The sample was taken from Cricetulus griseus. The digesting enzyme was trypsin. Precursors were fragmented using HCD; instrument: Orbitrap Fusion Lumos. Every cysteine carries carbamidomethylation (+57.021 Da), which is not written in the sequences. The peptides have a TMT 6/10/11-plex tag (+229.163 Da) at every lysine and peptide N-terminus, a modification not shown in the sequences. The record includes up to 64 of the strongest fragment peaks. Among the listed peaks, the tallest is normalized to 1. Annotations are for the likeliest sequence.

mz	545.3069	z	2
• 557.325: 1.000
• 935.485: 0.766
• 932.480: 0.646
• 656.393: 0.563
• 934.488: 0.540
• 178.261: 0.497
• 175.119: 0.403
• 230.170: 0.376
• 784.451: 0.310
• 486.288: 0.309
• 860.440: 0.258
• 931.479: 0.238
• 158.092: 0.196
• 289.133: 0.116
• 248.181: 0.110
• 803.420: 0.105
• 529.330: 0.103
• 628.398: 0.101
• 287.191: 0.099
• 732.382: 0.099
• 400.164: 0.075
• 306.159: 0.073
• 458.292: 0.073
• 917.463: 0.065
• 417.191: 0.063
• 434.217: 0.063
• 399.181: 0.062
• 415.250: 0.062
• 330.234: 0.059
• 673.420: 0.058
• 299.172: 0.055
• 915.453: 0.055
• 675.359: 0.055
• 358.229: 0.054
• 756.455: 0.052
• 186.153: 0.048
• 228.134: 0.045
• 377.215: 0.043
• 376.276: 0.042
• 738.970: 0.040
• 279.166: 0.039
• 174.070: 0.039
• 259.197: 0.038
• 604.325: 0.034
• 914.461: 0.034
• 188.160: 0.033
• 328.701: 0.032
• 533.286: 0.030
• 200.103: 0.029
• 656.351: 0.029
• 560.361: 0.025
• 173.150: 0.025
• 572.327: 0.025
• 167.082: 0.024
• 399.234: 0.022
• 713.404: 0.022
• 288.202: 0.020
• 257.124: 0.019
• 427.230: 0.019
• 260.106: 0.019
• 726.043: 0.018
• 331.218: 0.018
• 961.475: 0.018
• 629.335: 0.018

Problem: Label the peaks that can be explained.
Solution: 175.119 is y1 +R, 306.159 is y2 +M, 434.217 is y3 +Q, 533.286 is y4 +V, 604.325 is y5 +A, 675.359 is y6 +A, 732.382 is y7 +G, 803.420 is y8 +A, 287.191 is b1 +G, 358.229 is b2 +A, 415.250 is b3 +G, 486.288 is b4 +A, 557.325 is b5 +A, 656.393 is b6 +V, 784.451 is b7 +Q, 158.092 is y1-NH3, 289.133 is y2-NH3, 417.191 is y3-NH3, 259.197 is a1, 330.234 is a2, 458.292 is a4, 529.330 is a5, 628.398 is a6, 756.455 is a7, 200.103 is AGA internal, 228.134 is VQ internal, 260.106 is QM internal, 299.172 is AVQ internal, 230.170 is cleaved tag

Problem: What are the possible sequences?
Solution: GAGAAVQMR (near certain)

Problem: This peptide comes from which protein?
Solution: Protein scribble homolog (Scrib, A0A9J7FGR0), residues 787 to 795; number of other genes with the same peptide: 3.

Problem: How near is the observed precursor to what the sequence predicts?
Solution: Theory gives m/z 545.3055; the error is then +2.7 ppm.

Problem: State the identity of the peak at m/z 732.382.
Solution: The m/z 732.382 peak is y7, meaning the last 7 residues (GAAVQMR), charge 1+.